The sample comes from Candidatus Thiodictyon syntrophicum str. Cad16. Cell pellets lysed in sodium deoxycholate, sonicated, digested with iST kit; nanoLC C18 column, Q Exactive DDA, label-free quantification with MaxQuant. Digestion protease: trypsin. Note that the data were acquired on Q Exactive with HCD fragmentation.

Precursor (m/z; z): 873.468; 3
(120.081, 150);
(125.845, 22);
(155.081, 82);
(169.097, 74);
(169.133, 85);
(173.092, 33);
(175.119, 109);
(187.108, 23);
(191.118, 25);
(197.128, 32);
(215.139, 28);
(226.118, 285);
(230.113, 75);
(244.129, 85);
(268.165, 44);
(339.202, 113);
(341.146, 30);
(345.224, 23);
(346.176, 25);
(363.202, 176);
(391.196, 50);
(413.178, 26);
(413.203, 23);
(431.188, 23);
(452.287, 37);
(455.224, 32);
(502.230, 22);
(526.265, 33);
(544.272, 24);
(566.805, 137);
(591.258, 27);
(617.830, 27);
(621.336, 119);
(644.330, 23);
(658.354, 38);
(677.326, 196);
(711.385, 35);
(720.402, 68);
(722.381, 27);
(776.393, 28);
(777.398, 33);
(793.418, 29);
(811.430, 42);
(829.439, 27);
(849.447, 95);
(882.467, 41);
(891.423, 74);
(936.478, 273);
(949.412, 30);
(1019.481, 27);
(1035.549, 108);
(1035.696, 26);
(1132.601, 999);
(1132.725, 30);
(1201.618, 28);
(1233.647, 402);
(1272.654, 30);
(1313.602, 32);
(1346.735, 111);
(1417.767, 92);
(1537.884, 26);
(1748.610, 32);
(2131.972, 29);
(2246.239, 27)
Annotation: 175.119 y1; 345.224 y3; 621.336 y5; 720.402 y6; 849.447 y7; 936.478 y8; 1035.549 y9; 1132.601 y10; 566.805 y10(2+); 1233.647 y11; 1346.735 y12; 1417.767 y13; 173.092 b2; 244.129 b3; 391.196 b4; 658.354 b7; 1201.618 b14; 1272.654 b15; 155.081 b2-H2O; 226.118 b3-H2O; 711.385 b8-H2O; 363.202 a4; 169.097 internal PA; 169.133 internal PV-CO; 187.108 internal VS; 197.128 internal PV; 215.139 internal IT; 230.113 internal SAA; 268.165 internal PAV; 339.202 internal PAVA; 413.203 internal PVSE; 452.287 internal PAVAL; 120.081 immonium F
What it could be: {"ATAFPAVALSGGSAAITPVSEVFEAVR": "high, 99%"}
Formula: C118H188N30O37
Theoretical neutral mass: 2617.3752 Da
Share of listed intensity explained: 79%
Bonds covered: 15 of 26
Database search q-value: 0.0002
Protein: Electron transfer flavoprotein subunit alpha (THSYN_06235, A0A2K8U4S9)
Neutral mass: 2617.382 Da